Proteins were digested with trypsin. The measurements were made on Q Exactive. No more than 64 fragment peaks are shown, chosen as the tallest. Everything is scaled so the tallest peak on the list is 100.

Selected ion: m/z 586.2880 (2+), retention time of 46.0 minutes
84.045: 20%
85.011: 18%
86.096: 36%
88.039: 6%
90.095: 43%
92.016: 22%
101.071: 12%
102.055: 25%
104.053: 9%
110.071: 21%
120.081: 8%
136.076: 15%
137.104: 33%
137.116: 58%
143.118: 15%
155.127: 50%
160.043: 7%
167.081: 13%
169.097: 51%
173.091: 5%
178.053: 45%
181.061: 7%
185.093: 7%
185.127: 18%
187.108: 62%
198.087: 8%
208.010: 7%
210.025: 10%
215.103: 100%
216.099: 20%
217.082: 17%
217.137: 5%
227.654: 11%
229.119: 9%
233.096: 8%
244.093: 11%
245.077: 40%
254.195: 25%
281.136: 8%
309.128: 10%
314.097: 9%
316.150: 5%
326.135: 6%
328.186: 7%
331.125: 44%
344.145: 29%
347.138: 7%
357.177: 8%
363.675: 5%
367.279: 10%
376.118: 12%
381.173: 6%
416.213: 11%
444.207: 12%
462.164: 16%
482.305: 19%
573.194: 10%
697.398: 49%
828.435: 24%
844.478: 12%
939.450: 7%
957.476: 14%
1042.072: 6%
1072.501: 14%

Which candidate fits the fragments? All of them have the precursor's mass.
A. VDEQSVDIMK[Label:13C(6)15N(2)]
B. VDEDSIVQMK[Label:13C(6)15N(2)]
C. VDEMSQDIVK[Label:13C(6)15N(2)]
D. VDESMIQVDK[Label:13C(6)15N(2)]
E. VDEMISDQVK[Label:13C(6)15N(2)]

C - VDEMSQDIVK[Label:13C(6)15N(2)]. Per candidate, the matched b and y ions number 6 for A, 6 for B, 10 for C, 6 for D and 8 for E.

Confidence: 90%
Peak labels: b2 (215.103), a2 (187.108), y1-H2O (137.116), y1 (155.127), y6 (697.398), int(SQD) (331.125), Imm-L/I (86.096), b3 (344.145), Imm-E (102.055), y2 (254.195), y7 (828.435), Imm-E-H2O (84.045), y4 (482.305), int(MSQD) (462.164), y8 (957.476), y9 (1072.501), int(DEM) (376.118), Imm-Q (101.071), int(SQDI) (444.207), y3 (367.279), Imm-M (104.053), int(QDI) (357.177), int(DIV) (328.186), int(MSQ) (347.138), Imm-D (88.039), b3-H2O (326.135), a3 (316.150)